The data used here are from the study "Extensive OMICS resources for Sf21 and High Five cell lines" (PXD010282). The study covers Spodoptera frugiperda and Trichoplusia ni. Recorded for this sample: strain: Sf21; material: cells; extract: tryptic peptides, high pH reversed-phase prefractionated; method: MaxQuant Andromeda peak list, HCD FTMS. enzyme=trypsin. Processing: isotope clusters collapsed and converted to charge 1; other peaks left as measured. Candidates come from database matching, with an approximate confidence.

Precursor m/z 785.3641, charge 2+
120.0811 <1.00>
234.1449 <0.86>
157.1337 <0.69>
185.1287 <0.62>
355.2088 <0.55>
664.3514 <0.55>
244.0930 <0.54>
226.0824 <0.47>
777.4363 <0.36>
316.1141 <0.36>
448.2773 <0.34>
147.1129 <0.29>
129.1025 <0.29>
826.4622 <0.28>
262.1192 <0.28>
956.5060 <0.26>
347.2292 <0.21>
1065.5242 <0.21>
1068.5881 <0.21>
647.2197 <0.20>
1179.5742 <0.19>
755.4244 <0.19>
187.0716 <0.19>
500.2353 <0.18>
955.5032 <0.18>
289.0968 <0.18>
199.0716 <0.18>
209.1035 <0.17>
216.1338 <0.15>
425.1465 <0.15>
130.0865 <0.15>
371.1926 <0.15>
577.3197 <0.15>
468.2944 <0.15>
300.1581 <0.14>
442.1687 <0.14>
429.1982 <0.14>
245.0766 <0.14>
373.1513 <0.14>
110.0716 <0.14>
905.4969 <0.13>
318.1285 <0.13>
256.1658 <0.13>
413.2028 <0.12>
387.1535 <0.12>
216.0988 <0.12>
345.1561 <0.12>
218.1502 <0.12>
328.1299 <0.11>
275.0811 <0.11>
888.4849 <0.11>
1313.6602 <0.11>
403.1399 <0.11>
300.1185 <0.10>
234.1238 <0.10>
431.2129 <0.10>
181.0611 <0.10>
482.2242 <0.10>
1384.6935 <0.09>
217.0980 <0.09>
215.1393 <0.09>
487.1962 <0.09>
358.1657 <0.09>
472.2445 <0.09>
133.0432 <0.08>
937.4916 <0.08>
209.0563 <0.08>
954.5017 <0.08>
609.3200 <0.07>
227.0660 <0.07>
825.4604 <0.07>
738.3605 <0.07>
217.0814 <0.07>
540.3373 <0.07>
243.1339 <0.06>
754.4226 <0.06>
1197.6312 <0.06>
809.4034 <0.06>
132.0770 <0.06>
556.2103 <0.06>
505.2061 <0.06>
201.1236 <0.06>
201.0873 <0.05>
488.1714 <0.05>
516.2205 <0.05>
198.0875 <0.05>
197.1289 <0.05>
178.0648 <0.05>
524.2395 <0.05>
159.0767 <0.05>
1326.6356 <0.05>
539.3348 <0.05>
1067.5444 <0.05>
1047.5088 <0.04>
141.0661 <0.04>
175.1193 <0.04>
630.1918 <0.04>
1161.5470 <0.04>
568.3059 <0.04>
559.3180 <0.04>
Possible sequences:
#1 ENFNC(+57.02)QLSETISK | 99%
Formula: C65H104N18O25S
Precursor mass error: -0.3 ppm
Intensity explained: 51%
Precursor neutral mass: 1568.714 Da
Peak annotations: 120.0811: immonium F, 129.1025: y1-H2O, 130.0865: y1-NH3, 133.0432: immonium C(cam), 147.1129: y1, 197.1289: internal TI-H2O, 199.0716: internal SE-H2O, 201.1236: internal LS, 215.1393: internal TI, 216.0988: a2, 216.1338: y2-H2O, 217.0814: internal SE, 226.0824: b2-H2O, 227.0660: b2-NH3, 234.1238: internal NF-CO, 234.1449: y2, 244.0930: b2, 262.1192: internal NF, 275.0811: internal NC(+57.02), 289.0968: internal C(+57.02)Q, 300.1185: internal SET-H2O, 318.1285: internal SET, 347.2292: y3, 373.1513: b3-H2O, 403.1399: internal NC(+57.02)Q, 431.2129: internal LSET, 448.2773: y4, 487.1962: b4-H2O, 505.2061: b4, 516.2205: internal NC(+57.02)QL, 577.3197: y5, 647.2197: b5-H2O, 664.3514: y6, 777.4363: y7, 905.4969: y8, 1047.5088: y9-H2O, 1065.5242: y9, 1179.5742: y10, 1326.6356: y11